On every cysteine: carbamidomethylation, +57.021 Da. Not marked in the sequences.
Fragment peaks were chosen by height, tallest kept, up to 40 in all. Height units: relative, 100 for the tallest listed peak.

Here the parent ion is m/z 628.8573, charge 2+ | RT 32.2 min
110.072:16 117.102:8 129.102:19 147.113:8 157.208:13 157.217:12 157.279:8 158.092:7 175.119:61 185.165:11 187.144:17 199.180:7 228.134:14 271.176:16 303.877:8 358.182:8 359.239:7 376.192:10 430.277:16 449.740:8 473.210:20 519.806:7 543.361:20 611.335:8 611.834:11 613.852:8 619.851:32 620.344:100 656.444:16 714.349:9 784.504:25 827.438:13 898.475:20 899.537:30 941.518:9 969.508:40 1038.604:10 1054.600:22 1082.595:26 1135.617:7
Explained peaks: {"y1": 175.119, "y3": 359.239, "y4": 430.277, "y5": 543.361, "y6": 656.444, "y7": 784.504, "y8": 899.537, "b3": 358.182, "b4": 473.210, "b6": 714.349, "b7": 827.438, "b8": 898.475, "b8^2+": 449.740, "b9": 969.508, "b10": 1082.595, "y1-17": 158.092, "y2-17": 271.176, "y9-17": 1038.604, "y9-17^2+": 519.806, "a9": 941.518, "a10": 1054.600, "prec-18^2+": 619.851, "prec-17^2+": 620.344}
Best match: NSRDQLLAAIR
Match confidence: very strong
Other contenders: none
Modified residues: none
Chemical formula: C52H93N19O17
Calculated mass: 1255.6997 Da
Explained intensity: 74%
Protein: Leiomodin-1 (LMOD1, P29536)
Residues: 573-583
Protein's organism: Homo sapiens
Measured neutral mass: 1255.700 Da

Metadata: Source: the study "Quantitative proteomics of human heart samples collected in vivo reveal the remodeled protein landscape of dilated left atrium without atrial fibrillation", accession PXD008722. The sample derives from Homo sapiens. Conditions of this sample: material: right atrium biopsy; clinical group: mitral valve regurgitation; fraction: 5. The protease here was trypsin. Spectra from Q Exactive, fragmentation method HCD.